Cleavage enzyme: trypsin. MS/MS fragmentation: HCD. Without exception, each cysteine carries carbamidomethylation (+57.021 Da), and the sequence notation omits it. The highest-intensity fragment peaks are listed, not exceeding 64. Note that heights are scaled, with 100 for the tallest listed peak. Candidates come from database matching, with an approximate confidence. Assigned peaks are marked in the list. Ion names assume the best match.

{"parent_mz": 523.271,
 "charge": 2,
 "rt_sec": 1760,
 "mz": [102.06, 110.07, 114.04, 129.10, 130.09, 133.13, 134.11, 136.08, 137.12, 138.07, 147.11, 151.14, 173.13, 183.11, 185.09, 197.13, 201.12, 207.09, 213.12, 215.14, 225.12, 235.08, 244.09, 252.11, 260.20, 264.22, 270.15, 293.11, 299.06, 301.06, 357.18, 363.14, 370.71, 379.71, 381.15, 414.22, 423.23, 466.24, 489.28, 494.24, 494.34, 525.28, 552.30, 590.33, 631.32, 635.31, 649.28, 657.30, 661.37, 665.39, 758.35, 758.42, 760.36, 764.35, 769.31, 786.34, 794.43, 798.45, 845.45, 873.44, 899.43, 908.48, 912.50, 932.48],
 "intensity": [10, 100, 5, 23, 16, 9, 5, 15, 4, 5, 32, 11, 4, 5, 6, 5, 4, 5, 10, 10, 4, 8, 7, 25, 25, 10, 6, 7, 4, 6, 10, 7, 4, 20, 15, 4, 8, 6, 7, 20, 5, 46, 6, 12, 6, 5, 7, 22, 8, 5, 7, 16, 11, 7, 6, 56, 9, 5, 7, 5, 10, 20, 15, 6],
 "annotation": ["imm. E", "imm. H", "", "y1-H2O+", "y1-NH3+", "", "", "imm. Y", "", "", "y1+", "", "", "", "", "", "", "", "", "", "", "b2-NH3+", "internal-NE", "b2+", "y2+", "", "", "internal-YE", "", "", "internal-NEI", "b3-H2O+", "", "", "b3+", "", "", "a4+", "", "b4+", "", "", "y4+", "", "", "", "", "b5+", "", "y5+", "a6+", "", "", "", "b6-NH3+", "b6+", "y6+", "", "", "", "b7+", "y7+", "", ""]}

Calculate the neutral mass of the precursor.
It comes to 1044.527 Da, via (m/z − 1.00728) × 2.

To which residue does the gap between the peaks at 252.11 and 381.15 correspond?
The gap equals 129.04 and corresponds to glutamate (E), which has a residue mass of 129.04.

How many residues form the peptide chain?
Number of residues: 8.

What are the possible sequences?
1. HNEIYEIK | 0.99

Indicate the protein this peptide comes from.
Leucine-rich repeat-containing G-protein coupled receptor 5 (LGR5, O75473), residues 383 to 390.

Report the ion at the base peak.
m/z 110.07: imm. H, the immonium ion of histidine.

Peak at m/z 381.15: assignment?
The identity of the m/z 381.15 peak is b3+: the first 3 residues (HNE), charge 1+.